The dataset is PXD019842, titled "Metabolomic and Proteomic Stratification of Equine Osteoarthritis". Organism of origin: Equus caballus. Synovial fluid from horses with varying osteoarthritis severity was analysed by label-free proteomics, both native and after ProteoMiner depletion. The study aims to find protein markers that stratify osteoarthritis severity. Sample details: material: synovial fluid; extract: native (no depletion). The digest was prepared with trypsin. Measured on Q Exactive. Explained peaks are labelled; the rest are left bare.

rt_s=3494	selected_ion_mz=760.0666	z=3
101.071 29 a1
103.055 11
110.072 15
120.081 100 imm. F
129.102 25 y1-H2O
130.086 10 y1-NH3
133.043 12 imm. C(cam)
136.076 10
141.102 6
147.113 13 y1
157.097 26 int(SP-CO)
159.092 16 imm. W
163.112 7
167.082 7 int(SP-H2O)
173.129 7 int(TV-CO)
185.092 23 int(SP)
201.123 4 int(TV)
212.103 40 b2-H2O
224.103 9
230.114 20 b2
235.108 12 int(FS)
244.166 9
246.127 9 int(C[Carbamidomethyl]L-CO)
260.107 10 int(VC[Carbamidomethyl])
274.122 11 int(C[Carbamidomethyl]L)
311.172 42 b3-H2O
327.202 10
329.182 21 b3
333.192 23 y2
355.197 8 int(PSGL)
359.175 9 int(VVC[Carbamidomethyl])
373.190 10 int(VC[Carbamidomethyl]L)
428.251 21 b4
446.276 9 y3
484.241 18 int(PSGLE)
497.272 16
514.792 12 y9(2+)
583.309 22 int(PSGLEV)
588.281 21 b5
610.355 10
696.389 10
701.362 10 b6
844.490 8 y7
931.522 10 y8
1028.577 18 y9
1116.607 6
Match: [Carbamidomethyl]-ATVVC[Carbamidomethyl]LISDFSPSGLEVIWK
Certainty: 0.75